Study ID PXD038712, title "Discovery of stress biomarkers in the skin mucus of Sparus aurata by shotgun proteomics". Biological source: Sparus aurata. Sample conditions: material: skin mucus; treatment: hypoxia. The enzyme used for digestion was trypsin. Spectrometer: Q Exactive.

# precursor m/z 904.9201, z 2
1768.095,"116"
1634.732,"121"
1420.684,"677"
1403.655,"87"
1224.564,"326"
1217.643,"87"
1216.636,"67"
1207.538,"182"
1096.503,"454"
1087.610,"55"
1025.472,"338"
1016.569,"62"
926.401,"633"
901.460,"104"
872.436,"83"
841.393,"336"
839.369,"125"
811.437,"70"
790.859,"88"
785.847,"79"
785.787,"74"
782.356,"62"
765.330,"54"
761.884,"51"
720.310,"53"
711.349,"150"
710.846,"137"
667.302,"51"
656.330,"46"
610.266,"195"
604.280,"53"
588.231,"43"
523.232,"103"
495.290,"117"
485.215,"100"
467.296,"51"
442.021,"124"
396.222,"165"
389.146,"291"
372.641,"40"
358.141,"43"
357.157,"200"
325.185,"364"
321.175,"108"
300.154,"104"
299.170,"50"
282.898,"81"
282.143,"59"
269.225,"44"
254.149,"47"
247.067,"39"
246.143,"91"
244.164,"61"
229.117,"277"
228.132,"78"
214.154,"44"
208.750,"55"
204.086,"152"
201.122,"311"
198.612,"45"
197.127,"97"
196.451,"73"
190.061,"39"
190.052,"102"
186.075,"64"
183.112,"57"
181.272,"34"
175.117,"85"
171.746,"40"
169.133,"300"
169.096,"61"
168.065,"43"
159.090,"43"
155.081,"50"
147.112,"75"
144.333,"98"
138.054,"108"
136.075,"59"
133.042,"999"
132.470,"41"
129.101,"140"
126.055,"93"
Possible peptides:
1. DLC[Carbamidomethyl]PVQAVSTQSSDSSK | secure, 99%
Formula: C72H121N21O31S
Matched intensity: 66%
Bonds covered: 11 of 16
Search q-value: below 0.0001
Protein's organism: Sparus aurata
Precursor neutral mass: 1807.826 Da
Identified fragments: y1-H2O = 129.101; immonium C(cam) = 133.042; y1 = 147.112; int PV-CO = 169.133; int PV = 197.127; a2 = 201.122; int VQ = 228.132; b2 = 229.117; int VQA = 299.170; y3 = 321.175; int PVQ = 325.185; int C[Carbamidomethyl]PV = 357.157; b3 = 389.146; int PVQA = 396.222; int C[Carbamidomethyl]PVQ = 485.215; int PVQAV = 495.290; y5 = 523.232; y6 = 610.266; y14²⁺ = 710.846; y14²⁺ 13C = 711.349; y7-H2O = 720.310; y15²⁺ = 790.859; y8 = 839.369; y9 = 926.401; y10 = 1025.472; y11 = 1096.503; y12-NH3 = 1207.538; y12 = 1224.564; y14-NH3 = 1403.655; y14 = 1420.684